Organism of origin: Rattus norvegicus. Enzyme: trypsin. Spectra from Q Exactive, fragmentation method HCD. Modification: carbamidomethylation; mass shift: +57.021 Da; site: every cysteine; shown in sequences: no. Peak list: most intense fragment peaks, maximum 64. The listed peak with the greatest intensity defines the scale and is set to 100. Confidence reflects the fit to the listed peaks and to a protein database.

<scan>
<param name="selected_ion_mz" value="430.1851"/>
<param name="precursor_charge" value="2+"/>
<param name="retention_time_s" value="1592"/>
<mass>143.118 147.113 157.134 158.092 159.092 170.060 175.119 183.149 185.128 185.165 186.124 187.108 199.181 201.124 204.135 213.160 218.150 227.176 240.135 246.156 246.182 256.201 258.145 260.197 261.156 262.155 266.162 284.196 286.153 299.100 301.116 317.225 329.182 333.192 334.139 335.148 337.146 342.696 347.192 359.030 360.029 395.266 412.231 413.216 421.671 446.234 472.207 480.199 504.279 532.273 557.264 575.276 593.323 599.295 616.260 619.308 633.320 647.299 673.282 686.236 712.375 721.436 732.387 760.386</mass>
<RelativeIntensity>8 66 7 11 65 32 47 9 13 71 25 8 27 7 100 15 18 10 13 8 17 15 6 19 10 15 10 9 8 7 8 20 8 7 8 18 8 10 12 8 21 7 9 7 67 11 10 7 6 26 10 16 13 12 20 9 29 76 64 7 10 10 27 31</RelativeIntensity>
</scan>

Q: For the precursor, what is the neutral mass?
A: M = (m/z − 1.00728) × 2 = 858.356 Da.

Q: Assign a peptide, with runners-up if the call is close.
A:
- WGGSHCR (0.95)

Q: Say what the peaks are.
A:
  175.119 y1
  335.148 y2
  472.207 y3
  616.260 y5
  673.282 y6
  337.146 y6²⁺
  158.092 y1-NH3
  421.671 precursor-NH3²⁺
  159.092 imm W